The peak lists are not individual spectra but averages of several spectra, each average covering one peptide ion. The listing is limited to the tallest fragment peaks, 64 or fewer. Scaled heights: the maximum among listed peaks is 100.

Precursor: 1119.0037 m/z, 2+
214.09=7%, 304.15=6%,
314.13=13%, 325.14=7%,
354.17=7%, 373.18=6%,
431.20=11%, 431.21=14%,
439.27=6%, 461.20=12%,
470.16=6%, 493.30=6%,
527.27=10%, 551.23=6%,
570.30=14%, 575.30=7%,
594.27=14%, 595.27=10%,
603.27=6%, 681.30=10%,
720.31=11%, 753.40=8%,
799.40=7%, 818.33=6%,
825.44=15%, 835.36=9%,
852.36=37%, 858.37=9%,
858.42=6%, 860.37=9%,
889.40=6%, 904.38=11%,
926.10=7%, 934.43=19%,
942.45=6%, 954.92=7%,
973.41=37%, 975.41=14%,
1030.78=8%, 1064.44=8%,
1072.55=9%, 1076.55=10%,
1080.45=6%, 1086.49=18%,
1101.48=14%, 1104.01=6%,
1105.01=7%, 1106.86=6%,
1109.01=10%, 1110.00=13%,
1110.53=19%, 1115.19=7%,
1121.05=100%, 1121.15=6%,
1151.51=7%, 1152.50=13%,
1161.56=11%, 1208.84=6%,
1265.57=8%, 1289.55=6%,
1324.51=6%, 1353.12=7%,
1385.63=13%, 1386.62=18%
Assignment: TTEVYSGNPMAIDGC(cam)ATFFR - fairly confident
Monoisotopic mass: 2235.9929 Da
Intensity explained: 35%
Backbone bonds with an ion: 9 of 19
Stretches of unproven order: T1-V4, G7-N8, P9-M10, G14-A16, T17-R20
Peak identities:
  304.15 a3
  314.13 b3-H2O
  431.21 b4
  570.30 y4
  594.27 b5
  595.27 b5 iso1
  681.30 b6
  720.31 b7-H2O
  835.36 b8-NH3
  852.36 b8
  858.37 y7
  973.41 y8
  1080.45 b10
  1086.49 y9
  1110.00 p-H2O(2+)
  1151.51 b11
  1385.63 y12
  1386.62 y12 iso1

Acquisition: Biological source: Zea mays. The spectra were recorded with CID fragmentation.